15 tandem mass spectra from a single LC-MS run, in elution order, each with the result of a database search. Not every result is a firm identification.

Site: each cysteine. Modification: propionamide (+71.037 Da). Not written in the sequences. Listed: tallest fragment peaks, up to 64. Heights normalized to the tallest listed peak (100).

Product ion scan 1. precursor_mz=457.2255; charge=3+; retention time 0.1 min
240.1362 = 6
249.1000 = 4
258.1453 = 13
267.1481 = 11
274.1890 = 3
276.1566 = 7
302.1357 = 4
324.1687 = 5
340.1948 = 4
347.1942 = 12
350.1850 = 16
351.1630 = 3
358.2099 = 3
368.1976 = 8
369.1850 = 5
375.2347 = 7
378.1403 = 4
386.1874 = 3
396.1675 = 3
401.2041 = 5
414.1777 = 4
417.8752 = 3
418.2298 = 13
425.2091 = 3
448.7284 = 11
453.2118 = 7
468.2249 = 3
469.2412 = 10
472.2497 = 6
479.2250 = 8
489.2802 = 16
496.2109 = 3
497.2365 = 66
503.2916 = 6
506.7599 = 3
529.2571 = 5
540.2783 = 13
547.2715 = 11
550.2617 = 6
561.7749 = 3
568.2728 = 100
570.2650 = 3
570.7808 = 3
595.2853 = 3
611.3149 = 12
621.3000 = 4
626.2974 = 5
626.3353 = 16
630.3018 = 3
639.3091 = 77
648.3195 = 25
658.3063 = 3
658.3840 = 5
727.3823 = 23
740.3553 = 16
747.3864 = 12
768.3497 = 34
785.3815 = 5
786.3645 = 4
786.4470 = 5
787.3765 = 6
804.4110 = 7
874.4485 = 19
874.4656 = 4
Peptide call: TQEHFTHNTVR
P(correct): 0.90
Also possible: none
Theoretical neutral mass: 1368.6535 Da | Precursor error: +0.9 ppm | Matched intensity: 15%
Interpreted peaks:
274.1890	y2
358.2099	y3-NH3
375.2347	y3
472.2497	y4-NH3
489.2802	y4
496.2109	b4
561.7749	y9-H2O++
570.7808	y9++
626.2974	y10-NH3++
626.3353	y5
727.3823	y6
874.4485	y7

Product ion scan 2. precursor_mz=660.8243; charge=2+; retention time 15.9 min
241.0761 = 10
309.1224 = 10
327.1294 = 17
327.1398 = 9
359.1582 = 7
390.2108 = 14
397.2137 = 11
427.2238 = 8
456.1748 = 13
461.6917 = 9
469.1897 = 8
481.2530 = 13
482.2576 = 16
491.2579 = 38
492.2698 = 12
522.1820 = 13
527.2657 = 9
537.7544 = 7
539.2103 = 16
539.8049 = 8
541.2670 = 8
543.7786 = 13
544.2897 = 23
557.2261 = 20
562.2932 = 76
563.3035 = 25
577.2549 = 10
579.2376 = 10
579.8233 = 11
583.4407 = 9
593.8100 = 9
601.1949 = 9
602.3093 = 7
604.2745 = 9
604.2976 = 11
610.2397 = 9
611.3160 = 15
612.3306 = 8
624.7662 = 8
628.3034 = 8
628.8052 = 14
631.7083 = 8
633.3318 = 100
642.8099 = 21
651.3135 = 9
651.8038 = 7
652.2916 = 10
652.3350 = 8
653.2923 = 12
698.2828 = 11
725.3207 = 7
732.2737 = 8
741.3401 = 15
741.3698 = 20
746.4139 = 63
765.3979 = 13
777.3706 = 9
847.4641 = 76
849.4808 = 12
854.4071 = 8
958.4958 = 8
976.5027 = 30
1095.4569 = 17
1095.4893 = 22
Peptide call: ESQETLAATQSR
P(correct): 0.99
Also possible: none
Theoretical neutral mass: 1319.6317 Da | Precursor error: +1.8 ppm | Matched intensity: 49%
Interpreted peaks:
327.1294	b3-H2O
359.1582	internal QET
390.2108	y3
456.1748	b4-H2O
491.2579	y4
543.7786	y10-H2O++
544.2897	y5-H2O
557.2261	b5-H2O
562.2932	y5
633.3318	y6
741.3401	b7-H2O
746.4139	y7
847.4641	y8
958.4958	y9-H2O
976.5027	y9

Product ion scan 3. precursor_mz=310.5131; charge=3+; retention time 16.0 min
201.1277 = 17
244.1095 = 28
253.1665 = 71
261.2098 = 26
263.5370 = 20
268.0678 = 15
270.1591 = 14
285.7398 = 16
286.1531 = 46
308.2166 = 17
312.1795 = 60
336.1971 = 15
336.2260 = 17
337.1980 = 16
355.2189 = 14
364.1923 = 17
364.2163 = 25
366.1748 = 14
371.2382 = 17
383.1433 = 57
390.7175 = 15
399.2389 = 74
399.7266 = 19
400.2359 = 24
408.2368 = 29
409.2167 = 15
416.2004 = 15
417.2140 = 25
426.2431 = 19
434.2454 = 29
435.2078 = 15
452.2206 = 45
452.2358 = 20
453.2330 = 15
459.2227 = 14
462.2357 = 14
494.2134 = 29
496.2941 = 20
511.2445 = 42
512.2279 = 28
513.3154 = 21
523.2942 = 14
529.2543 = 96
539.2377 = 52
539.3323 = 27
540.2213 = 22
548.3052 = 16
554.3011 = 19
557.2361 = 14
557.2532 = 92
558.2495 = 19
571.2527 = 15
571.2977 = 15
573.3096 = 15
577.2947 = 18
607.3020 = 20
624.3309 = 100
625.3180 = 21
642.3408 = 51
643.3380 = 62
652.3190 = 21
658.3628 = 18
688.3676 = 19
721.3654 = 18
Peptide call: IREPCLK
P(correct): 0.45
Also possible: none
Interpreted peaks:
253.1665	b2-NH3
371.2382	a3
399.2389	b3
417.2140	y3-NH3
434.2454	y3
496.2941	b4
652.3190	b5-H2O

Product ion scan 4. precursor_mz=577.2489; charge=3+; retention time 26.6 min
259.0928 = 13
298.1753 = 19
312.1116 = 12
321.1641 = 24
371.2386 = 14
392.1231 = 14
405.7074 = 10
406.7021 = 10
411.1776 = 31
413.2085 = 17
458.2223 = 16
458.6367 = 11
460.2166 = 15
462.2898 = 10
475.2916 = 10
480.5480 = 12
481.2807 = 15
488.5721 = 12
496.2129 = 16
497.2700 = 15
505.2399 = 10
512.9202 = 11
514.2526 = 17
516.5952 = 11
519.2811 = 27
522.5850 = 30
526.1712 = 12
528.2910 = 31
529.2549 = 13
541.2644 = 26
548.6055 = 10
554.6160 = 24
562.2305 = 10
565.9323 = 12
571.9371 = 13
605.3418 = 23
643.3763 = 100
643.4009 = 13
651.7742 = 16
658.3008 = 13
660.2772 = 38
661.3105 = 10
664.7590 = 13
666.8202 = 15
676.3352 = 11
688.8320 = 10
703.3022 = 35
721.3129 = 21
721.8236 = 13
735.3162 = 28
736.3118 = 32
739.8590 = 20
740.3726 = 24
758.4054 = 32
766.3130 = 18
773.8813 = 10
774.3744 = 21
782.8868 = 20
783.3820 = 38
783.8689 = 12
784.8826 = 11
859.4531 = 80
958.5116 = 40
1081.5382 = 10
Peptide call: SWHPEEFNCAHCK
P(correct): 0.90
Also possible: none
Theoretical neutral mass: 1728.7137 Da | Precursor error: +6.5 ppm | Matched intensity: 15%
Interpreted peaks:
321.1641	y2
411.1776	b3
458.2223	y3
529.2549	y4
651.7742	y10-NH3++
660.2772	y10++
703.3022	y5
766.3130	b6

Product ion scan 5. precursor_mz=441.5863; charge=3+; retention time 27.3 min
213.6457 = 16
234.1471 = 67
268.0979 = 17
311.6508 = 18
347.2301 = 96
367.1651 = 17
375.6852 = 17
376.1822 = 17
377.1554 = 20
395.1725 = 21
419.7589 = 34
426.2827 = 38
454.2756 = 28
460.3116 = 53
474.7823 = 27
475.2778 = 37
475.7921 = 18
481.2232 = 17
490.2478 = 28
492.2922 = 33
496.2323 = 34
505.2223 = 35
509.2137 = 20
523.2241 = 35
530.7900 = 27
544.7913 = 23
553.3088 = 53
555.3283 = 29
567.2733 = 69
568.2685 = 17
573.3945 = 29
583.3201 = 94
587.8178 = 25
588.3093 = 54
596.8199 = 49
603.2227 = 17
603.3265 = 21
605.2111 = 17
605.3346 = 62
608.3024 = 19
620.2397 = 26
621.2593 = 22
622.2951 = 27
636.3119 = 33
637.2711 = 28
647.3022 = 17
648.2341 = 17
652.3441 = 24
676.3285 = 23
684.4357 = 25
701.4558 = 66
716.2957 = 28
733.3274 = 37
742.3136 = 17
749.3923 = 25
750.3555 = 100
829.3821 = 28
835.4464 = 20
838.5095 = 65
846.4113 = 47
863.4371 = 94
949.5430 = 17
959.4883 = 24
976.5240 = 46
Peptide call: LNEQHQLILSK
P(correct): 0.99
Also possible: none
Theoretical neutral mass: 1321.7354 Da | Precursor error: +1.3 ppm | Matched intensity: 53%
Interpreted peaks:
234.1471	y2
311.6508	b5++
347.2301	y3
367.1651	b6-NH3++
375.6852	b6++
419.7589	y7++
460.3116	y4
474.7823	y8-H2O++
475.2778	y8-NH3++
492.2922	internal HQLI
509.2137	internal NEQH
523.2241	internal EQHQ
573.3945	y5
596.8199	y10-NH3++
605.3346	y10++
622.2951	b5
684.4357	y6-NH3
701.4558	y6
733.3274	b6-NH3
750.3555	b6
835.4464	a7
838.5095	y7
846.4113	b7-NH3
863.4371	b7
949.5430	y8-NH3
959.4883	b8-NH3
976.5240	b8

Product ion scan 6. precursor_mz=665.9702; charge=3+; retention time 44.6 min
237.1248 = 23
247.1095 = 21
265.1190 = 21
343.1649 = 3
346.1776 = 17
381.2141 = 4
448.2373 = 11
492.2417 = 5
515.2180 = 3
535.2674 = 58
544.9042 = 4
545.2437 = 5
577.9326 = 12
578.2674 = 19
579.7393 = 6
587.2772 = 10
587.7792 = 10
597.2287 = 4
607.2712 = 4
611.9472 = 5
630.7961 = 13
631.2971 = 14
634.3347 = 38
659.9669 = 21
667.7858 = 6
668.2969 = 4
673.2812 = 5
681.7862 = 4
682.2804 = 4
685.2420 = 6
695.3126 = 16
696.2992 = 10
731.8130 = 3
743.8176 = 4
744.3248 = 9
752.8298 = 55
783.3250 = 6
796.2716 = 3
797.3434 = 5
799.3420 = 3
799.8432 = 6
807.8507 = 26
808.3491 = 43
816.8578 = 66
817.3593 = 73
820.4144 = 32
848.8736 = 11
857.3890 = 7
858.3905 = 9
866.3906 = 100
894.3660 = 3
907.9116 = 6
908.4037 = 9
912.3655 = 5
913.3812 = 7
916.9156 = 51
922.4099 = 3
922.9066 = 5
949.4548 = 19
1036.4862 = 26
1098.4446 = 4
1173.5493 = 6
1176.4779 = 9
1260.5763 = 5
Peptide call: YTVQDESHSEWVSCVR
P(correct): 0.99
Also possible: none
Theoretical neutral mass: 1994.8792 Da | Precursor error: +4.8 ppm | Matched intensity: 88%
Interpreted peaks:
237.1248	a2
247.1095	b2-H2O
265.1190	b2
346.1776	b3-H2O
448.2373	y3
492.2417	b4
515.2180	b9-H2O++
535.2674	y4
544.9042	y13+++
545.2437	y13+++ iso1
577.9326	y14+++
578.2674	y9-H2O++
579.7393	b10-H2O++
587.2772	y9++
587.7792	y9++ iso1
607.2712	b5
630.7961	y10++
631.2971	y10++ iso1
634.3347	y5
659.9669	precursor-H2O+++
681.7862	b11++
695.3126	y11++
743.8176	y12-H2O++
744.3248	y12-NH3++
752.8298	y12++
807.8507	y13-H2O++
808.3491	y13-NH3++
816.8578	y13++
817.3593	y13++ iso1
820.4144	y6
857.3890	y14-H2O++
866.3906	y14++
907.9116	y15-H2O++
908.4037	y15-NH3++
916.9156	y15++
949.4548	y7
1036.4862	y8
1173.5493	y9
1176.4779	b10
1260.5763	y10

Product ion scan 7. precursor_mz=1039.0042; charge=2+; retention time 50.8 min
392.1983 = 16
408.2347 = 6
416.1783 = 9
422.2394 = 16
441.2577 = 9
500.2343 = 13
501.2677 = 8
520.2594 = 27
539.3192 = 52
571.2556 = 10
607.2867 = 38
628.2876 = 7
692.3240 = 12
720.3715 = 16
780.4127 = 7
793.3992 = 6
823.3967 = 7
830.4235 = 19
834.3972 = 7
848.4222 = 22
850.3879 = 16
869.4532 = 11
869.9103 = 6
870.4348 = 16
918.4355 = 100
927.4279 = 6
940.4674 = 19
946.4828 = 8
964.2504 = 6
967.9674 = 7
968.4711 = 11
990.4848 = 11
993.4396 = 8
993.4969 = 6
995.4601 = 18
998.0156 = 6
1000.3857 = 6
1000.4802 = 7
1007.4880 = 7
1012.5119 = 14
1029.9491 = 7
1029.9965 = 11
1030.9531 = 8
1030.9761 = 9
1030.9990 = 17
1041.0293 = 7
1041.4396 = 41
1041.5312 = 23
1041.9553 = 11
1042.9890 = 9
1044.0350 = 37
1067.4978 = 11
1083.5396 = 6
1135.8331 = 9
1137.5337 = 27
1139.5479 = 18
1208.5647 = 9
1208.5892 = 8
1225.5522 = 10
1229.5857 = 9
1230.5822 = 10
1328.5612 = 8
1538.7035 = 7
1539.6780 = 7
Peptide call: AAVPTVSDQAAAM[+15.9949]QLSQCAK
P(correct): 0.99
Also possible: none
Theoretical neutral mass: 2075.9980 Da | Precursor error: -2.0 ppm | Matched intensity: 51%
Interpreted peaks:
392.1983	y3
422.2394	b5-H2O
500.2343	internal PTVSD
520.2594	y4
539.3192	b6
607.2867	y5
720.3715	y6
830.4235	y7-H2O
848.4222	y7
869.4532	b9
869.9103	y16++
918.4355	y17++
940.4674	b10
967.9674	y18++
968.4711	y18++ iso1
993.4969	b11-H2O
995.4601	y8
1029.9965	precursor-H2O++
1137.5337	y10
1208.5647	y11
1229.5857	b13
1230.5822	b13 iso1
1538.7035	y14

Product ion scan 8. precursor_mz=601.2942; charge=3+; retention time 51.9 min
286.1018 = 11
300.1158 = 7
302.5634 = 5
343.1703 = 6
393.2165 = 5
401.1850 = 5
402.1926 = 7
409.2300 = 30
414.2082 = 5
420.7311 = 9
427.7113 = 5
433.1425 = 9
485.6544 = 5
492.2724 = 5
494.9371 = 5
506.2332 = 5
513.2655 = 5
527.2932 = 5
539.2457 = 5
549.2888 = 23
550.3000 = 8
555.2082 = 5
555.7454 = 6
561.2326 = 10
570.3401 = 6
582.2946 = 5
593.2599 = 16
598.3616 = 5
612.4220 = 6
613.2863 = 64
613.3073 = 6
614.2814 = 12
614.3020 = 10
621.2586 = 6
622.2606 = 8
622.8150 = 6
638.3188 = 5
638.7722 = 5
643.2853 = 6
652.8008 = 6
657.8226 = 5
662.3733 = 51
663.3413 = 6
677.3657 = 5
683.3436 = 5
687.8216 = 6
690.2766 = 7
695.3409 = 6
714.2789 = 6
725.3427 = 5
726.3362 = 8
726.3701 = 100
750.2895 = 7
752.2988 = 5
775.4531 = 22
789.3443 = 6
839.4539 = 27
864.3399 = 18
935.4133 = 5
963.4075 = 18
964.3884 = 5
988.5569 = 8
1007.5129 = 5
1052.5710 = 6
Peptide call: SSEM[+15.9949]GIENVILGM[+15.9949]PHR
P(correct): 0.90
Also possible: none
Theoretical neutral mass: 1800.8499 Da | Precursor error: +6.1 ppm | Matched intensity: 59%
Interpreted peaks:
286.1018	b3-H2O
409.2300	y3
433.1425	b4-H2O
549.2888	y5-CH4SO
593.2599	a6
613.2863	y5
621.2586	b6
662.3733	y6-CH4SO
726.3701	y6
750.2895	b7
775.4531	y7-CH4SO
839.4539	y7
864.3399	b8
935.4133	a9
963.4075	b9
1052.5710	y9

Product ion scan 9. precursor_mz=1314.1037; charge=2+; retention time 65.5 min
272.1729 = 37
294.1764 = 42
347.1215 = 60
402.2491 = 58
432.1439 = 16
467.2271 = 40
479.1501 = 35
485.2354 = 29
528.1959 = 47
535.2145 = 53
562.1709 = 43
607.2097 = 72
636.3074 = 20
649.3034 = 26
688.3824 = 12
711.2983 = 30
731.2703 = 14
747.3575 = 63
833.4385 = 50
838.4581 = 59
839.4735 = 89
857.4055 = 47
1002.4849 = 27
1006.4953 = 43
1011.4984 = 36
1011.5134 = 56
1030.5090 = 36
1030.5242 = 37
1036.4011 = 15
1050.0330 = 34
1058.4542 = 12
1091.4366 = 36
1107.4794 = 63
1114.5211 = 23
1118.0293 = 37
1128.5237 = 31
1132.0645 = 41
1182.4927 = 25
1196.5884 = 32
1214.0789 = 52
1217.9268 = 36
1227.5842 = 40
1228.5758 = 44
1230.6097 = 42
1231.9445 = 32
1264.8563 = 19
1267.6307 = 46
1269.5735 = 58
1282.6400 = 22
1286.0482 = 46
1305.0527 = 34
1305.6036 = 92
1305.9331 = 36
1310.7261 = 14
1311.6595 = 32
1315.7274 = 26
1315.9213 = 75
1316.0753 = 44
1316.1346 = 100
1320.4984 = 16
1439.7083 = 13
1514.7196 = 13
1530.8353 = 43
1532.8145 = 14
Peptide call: [+42.0106]-MMCGAPSATQPATAETQHIADQVR
P(correct): 0.90
Also possible: none
Theoretical neutral mass: 2626.1938 Da | Precursor error: -0.4 ppm | Matched intensity: 21%
Interpreted peaks:
402.2491	y3
479.1501	b3
485.2354	internal PSATQ
607.2097	b5
838.4581	y7
1002.4849	y19-NH3++
1091.4366	b10
1196.5884	y10
1227.5842	y23++
1267.6307	y11
1305.6036	precursor-NH3++
1439.7083	y13

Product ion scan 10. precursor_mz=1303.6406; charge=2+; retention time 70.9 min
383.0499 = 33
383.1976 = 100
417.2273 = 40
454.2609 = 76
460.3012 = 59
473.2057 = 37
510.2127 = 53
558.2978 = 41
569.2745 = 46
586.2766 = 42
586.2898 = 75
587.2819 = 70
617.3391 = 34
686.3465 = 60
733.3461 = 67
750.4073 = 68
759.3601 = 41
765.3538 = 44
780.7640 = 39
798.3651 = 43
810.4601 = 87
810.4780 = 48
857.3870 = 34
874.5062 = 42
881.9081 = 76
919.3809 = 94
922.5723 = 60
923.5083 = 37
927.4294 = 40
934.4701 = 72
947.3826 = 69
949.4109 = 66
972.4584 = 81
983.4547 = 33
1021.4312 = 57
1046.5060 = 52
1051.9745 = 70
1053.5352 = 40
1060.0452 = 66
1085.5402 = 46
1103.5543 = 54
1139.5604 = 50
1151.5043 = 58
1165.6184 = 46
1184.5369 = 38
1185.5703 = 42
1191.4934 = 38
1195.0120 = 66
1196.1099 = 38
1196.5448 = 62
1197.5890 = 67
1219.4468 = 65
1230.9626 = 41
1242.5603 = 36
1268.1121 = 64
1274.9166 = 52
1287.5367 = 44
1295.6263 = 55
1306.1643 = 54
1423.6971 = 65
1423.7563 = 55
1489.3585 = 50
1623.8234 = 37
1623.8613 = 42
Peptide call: SEIANAPDGAGSLPCTELPHDLSLK
P(correct): 0.90
Also possible: none
Theoretical neutral mass: 2605.2694 Da | Precursor error: -1.0 ppm | Matched intensity: 15%
Interpreted peaks:
383.1976	b4-H2O
460.3012	y4
558.2978	y5-NH3
586.2766	b6
798.3651	b8
983.4547	b11
1046.5060	y20++
1103.5543	y21++
1423.6971	y12
1623.8234	y14

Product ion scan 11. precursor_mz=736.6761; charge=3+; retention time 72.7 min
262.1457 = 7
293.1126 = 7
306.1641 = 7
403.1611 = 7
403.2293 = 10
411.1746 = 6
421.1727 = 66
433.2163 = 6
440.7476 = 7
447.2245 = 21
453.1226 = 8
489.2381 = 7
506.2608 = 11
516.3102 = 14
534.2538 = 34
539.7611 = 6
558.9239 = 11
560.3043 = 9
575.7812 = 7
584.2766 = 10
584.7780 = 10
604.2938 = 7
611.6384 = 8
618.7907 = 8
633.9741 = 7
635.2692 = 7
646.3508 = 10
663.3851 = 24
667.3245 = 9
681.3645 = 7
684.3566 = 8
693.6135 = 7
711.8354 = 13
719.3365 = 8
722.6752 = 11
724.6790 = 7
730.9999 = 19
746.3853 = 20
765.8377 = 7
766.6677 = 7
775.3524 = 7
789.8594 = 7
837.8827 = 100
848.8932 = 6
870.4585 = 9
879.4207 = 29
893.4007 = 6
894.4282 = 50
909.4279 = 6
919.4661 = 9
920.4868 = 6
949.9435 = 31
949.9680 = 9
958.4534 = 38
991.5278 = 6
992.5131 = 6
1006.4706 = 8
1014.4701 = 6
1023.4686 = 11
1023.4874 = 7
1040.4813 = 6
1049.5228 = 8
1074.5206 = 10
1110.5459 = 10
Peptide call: YEQLPEDVGHCFVTWADK
P(correct): 0.90
Also possible: none
Theoretical neutral mass: 2206.9994 Da | Precursor error: +3.2 ppm | Matched intensity: 47%
Interpreted peaks:
293.1126	b2
403.1611	b3-H2O
421.1727	b3
506.2608	a4
534.2538	b4
584.7780	b10++
667.3245	y11++
730.9999	precursor-NH3+++
837.8827	y14++
894.4282	y15++
949.9435	y16-NH3++
958.4534	y16++
1014.4701	y17-NH3++
1023.4686	y8-NH3
1040.4813	y8

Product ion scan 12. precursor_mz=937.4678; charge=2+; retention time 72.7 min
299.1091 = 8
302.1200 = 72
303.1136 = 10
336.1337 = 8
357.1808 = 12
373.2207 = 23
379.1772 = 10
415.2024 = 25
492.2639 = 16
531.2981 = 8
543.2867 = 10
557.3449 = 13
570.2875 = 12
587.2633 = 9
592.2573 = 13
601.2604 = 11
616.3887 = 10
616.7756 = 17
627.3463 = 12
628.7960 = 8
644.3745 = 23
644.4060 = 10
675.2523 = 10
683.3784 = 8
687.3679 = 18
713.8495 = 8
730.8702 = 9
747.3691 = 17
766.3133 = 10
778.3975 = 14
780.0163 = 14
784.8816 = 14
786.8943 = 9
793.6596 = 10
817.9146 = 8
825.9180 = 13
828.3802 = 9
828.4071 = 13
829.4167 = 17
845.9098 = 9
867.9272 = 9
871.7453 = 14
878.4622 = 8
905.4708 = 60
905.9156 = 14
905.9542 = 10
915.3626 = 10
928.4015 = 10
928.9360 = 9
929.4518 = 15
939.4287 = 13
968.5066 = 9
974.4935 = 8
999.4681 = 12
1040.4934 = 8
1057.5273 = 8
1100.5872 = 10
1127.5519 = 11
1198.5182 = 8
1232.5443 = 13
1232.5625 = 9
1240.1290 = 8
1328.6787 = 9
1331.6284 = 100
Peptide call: [+42.0106]-MQLKPMEINPEM[+15.9949]LNK
P(correct): 0.90
Also possible: none
Theoretical neutral mass: 1872.9148 Da | Precursor error: +3.4 ppm | Matched intensity: 31%
Interpreted peaks:
302.1200	b2
415.2024	b3
543.2867	b4
601.2604	internal PEM[+15.9949]LN
747.3691	y6
778.3975	y13-NH3++
786.8943	y13++
928.9360	precursor-NH3++
974.4935	y8
1127.5519	b9
1331.6284	y11

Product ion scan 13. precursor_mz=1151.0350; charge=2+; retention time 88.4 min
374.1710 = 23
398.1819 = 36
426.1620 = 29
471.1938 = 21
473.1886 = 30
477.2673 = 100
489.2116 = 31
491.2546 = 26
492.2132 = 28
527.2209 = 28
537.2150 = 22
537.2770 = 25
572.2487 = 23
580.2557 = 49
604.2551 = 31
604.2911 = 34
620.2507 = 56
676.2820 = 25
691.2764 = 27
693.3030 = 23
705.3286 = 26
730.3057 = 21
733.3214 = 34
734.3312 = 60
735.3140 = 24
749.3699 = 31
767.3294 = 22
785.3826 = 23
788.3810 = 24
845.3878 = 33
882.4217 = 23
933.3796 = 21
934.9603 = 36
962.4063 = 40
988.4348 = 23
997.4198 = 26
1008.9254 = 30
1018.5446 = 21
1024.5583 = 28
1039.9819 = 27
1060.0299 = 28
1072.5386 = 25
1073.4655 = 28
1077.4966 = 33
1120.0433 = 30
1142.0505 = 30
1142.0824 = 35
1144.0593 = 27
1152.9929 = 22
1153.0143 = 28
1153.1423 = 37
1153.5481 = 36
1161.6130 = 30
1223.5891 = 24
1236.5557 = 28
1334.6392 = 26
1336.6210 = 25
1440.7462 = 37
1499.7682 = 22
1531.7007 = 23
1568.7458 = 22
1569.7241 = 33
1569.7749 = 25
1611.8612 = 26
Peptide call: EMVEMLFSDDSDLQLATTQK
P(correct): 0.60
Also possible: none
Interpreted peaks:
471.1938	b4-H2O
477.2673	y4
620.2507	b5
705.3286	a6
733.3214	b6
1077.4966	y19-H2O++
1142.0505	precursor-H2O++
1334.6392	y12
1568.7458	y14

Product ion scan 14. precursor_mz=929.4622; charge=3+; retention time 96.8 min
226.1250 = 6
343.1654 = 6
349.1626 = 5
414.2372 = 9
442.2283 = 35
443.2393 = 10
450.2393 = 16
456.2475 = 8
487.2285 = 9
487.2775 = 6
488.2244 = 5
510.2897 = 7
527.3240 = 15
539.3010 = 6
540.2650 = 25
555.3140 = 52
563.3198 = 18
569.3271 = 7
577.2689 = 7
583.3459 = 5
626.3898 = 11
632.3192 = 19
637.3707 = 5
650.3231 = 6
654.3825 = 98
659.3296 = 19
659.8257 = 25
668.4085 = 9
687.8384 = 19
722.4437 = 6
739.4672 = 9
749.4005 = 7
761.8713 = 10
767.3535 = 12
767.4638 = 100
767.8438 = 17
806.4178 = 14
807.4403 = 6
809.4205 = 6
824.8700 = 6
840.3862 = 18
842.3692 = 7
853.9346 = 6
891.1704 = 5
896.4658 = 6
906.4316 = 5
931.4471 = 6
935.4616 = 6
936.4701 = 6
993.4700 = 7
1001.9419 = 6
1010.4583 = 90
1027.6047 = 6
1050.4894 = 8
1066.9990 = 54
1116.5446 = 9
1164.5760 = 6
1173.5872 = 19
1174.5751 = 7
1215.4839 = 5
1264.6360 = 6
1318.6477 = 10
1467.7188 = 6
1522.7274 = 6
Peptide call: AGDVVLVIPFQNPEEQDEGWLM[+15.9949]GVK
P(correct): 0.99
Also possible: none
Theoretical neutral mass: 2785.3633 Da | Precursor error: +0.5 ppm | Matched intensity: 60%
Interpreted peaks:
343.1654	b4
414.2372	a5
442.2283	b5
450.2393	y4
487.2285	internal PFQN
555.3140	b6
563.3198	y5
626.3898	a7
654.3825	b7
739.4672	a8
749.4005	y6
767.3535	y13++
767.4638	b8
806.4178	y7
935.4616	y8
936.4701	y8 iso1
1001.9419	y17-NH3++
1010.4583	y17++
1050.4894	y9
1066.9990	y18++
1116.5446	y19++
1164.5760	y20-NH3++

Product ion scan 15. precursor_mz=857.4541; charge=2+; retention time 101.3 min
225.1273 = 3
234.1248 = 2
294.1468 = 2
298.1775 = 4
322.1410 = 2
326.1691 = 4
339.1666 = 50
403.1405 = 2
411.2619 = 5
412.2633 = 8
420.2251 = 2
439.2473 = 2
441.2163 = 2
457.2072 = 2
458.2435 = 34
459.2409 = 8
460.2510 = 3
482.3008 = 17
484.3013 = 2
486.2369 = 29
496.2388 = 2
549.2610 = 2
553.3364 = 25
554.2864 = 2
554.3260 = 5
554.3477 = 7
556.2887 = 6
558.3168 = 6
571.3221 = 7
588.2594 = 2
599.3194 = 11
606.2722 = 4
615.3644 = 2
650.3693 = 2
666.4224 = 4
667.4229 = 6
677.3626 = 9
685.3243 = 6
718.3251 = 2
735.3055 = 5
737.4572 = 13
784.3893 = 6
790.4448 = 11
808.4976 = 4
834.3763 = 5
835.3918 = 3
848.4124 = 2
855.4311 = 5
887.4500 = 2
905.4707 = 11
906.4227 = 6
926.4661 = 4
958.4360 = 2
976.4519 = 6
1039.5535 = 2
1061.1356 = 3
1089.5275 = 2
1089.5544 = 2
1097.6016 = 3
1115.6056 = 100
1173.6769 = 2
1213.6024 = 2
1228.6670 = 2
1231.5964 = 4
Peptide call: [-17.0265]-QLNFIPIDLGSLSSAR
P(correct): 0.90
Also possible: none
Theoretical neutral mass: 1712.9097 Da | Precursor error: -9.4 ppm | Matched intensity: 57%
Interpreted peaks:
225.1273	b2
322.1410	b3-NH3
339.1666	b3
420.2251	y4
458.2435	a4
486.2369	b4
558.3168	y11++
571.3221	a5
599.3194	b5
677.3626	y7
790.4448	y8
887.4500	y9-H2O
905.4707	y9
1097.6016	y11-H2O
1115.6056	y11

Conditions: This sample is of Homo sapiens origin. Pathological Tau was isolated from post-mortem brains of people with different tauopathies (Alzheimer disease, familial AD, chronic traumatic encephalopathy, corticobasal degeneration, Pick's disease, progressive supranuclear palsy, dementia with Lewy bodies) and healthy controls to map disease-specific post-translational modifications. This subset holds data-dependent acquisition runs of sarkosyl-insoluble Tau fractions from Alzheimer disease and chronic traumatic encephalopathy cases. Digested with trypsin. The instrument was timsTOF Pro.